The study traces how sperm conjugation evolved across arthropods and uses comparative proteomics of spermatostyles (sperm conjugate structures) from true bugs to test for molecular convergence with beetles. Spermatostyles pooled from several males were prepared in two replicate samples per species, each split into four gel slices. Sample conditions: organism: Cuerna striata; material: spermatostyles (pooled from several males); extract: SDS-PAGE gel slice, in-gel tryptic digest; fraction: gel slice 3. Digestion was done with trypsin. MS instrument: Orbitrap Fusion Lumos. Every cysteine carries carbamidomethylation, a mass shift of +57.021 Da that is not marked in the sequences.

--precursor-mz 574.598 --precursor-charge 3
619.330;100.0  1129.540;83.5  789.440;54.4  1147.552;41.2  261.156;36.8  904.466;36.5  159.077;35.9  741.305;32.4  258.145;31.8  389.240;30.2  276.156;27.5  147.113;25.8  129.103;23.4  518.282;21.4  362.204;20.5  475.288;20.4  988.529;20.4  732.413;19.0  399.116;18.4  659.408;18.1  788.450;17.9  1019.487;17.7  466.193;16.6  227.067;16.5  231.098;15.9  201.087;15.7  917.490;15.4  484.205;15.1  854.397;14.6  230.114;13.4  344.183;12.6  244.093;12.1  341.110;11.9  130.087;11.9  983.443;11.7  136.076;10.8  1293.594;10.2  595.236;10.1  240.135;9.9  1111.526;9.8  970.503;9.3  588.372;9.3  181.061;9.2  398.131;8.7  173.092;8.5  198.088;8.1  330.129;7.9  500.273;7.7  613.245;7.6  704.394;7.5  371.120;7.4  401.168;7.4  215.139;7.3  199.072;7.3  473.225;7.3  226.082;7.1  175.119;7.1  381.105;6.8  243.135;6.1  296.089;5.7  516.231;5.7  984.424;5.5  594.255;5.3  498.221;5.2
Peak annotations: 175.119 -> y1 +R | 704.394 -> y6 | 970.503 -> y8 +HE | 1293.594 -> y10 +YC | 344.183 -> y6-17^2+ | 159.077 -> a2 | 136.076 -> imm Y
Peptide call: DALEYCHEHGVVHR
Certainty: fairly confident
Calculated monoisotopic mass: 1720.7740 Da | Matched intensity: 8% | Backbone bonds with an ion: 4 of 13 | Source protein: Protein kinase domain-containing protein (g.11557, A0A1B6ERU0) | Order not fixed by the main ion series: D1-E4, Y5-C6, H7-E8, H9-H13
Likely also present: SAAEEAILTNK/2 at m/z 573.80, with 147.113 -> y1 | 230.114 -> b3 | 261.156 -> y2 | 362.204 -> y3 | 475.288 -> y4 | 588.372 -> y5 | 659.408 -> y6 | 788.450 -> y7 | 917.490 -> y8 | 988.529 -> y9